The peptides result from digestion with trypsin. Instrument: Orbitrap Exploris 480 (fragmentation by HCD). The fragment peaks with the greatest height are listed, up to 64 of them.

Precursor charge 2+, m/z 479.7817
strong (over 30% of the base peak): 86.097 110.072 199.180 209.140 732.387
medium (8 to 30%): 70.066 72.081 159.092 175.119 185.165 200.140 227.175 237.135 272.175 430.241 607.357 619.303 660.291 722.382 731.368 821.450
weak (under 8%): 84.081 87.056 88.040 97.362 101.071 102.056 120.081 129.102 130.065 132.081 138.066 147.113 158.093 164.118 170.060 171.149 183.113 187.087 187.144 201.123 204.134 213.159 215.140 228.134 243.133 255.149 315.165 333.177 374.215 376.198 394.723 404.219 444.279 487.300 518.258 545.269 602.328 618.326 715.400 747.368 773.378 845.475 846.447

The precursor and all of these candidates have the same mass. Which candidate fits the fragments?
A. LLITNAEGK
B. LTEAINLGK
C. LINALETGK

A fits best.

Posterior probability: 99%
Fragment annotation: 86.097 [imm L/I] | 199.180 [a2] | 732.387 [y7] | 227.175 [b2] | 619.303 [y6] | 845.475 [y8] | 204.134 [y2] | 518.258 [y5] | 129.102 [y1-H2O] | 84.081 [imm K-NH3] | 147.113 [y1] | 102.056 [imm E] | 333.177 [y3] | 315.165 [y3-H2O] | 404.219 [y4] | 87.056 [imm N]